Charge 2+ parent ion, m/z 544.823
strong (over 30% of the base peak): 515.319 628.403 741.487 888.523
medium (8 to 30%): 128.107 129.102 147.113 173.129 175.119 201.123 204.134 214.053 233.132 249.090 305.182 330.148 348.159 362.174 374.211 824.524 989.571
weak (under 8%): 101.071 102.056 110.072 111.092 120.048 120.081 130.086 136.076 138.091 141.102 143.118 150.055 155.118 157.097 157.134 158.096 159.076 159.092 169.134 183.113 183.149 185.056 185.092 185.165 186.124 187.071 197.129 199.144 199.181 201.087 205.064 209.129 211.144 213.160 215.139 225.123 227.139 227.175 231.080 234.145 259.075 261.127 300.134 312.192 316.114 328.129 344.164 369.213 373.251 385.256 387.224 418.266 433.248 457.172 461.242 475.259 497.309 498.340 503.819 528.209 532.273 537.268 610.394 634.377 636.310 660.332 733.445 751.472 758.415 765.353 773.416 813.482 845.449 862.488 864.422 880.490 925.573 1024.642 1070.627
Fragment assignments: 147.113 -> y1, 204.134 -> y2, 305.182 -> y3, 418.266 -> y4, 515.319 -> y5, 628.403 -> y6, 741.487 -> y7, 888.523 -> y8, 989.571 -> y9, 201.123 -> b2, 348.159 -> b3, 461.242 -> b4, 129.102 -> y1-H2O, 130.086 -> y1-NH3, 186.124 -> y2-H2O, 497.309 -> y5-H2O, 610.394 -> y6-H2O, 824.524 -> y8-CH4SO, 925.573 -> y9-CH4SO, 183.113 -> b2-H2O, 330.148 -> b3-H2O, 173.129 -> a2, 433.248 -> a4, 159.076 -> int(TG), 183.149 -> int(LP-CO), 197.129 -> int(LT-H2O), 199.181 -> int(IL-CO), 211.144 -> int(LP), 215.139 -> int(LT), 227.175 -> int(IL), 231.080 -> int(TM[Oxidation]-H2O), 233.132 -> int(M[Oxidation]I-CO), 249.090 -> int(TM[Oxidation]), 261.127 -> int(M[Oxidation]I), 312.192 -> int(PLT), 344.164 -> int(TM[Oxidation]I-H2O), 362.174 -> int(TM[Oxidation]I), 369.213 -> int(PLTG), 374.211 -> int(M[Oxidation]IL), 475.259 -> int(TM[Oxidation]IL)
Candidate: VTM[Oxidation]ILPLTGK - 99%
Modifications: oxidation on M3
Molecular formula: C49H89N11O14S
Share of listed intensity explained: 71%
Cleavages seen: 9 of 9
Observed mass: 1087.631 Da

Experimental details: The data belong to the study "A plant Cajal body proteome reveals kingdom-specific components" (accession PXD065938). Species of origin: Nicotiana benthamiana. The proteins had been digested by trypsin. Multiply charged fragments may be listed at their singly charged m/z, since the data were charge-deconvoluted.